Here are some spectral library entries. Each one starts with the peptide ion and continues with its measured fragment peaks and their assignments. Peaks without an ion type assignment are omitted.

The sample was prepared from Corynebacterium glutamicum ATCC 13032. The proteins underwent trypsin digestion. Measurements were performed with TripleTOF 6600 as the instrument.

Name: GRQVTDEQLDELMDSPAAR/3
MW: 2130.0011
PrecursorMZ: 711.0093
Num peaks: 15
175.117 32 y1
483.262 17 y5-H2O
501.275 89 y5
616.305 61 y6
657.336 100 b6
747.332 44 y7
786.373 22 b7
860.418 11 y8
896.421 11 b8-H2O
914.423 51 b8
989.451 10 y9
1028.501 11 y18-H2O++
1104.485 38 y10
1142.562 24 b10
1271.584 17 b11
Posterior probability: 0.99